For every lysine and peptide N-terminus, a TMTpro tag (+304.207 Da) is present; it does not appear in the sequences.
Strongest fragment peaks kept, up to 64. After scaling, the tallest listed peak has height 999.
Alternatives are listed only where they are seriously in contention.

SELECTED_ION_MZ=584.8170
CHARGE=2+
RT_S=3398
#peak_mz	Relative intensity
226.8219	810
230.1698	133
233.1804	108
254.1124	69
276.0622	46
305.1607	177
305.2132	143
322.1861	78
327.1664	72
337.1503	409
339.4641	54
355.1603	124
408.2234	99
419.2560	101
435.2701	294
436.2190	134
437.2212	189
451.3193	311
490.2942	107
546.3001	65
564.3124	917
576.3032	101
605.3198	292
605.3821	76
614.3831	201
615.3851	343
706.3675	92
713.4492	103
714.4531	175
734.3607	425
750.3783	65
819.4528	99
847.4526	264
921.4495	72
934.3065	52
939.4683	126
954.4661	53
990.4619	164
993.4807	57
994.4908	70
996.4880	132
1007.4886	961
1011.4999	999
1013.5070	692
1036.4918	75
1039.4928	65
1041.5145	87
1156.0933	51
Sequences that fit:
* NADELFR: confident
Mods: only the fixed ones; Elemental formula: C45[13C]7H82N12[15N]2O16; Error: -1.2 ppm; Share of listed intensity explained: 31%; Bond coverage: 5 of 6; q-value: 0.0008; Protein match: Alkyl hydroperoxide reductase C (ahpC, Q6MK92); Protein positions: 145-151; Protein's organism: Bdellovibrio bacteriovorus; Residues the ladder does not order: F6-R7
Ion assignments: 564.3124 is y4, 734.3607 is b4, 435.2701 is y3, 605.3198 is b3, 847.4526 is b5, 305.1607 is y2-NH3, 305.2132 is cleaved tag, 490.2942 is b2, 419.2560 is b1, 576.3032 is parent-NH3^2+, 819.4528 is a5, 706.3675 is a4, 322.1861 is y2, 750.3783 is y6, 546.3001 is y4-H2O

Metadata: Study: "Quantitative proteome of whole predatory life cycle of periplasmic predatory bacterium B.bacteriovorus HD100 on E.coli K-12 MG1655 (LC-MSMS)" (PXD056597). The biological source of the sample is Bdellovibrio bacteriovorus HD100. Conditions of this sample: strain: HD100 and K-12 MG1655; material: cell pellet; genotype: wild type; medium: Ca/HEPES buffer. The enzyme used for digestion was trypsin. Which instrument? Orbitrap Fusion Lumos.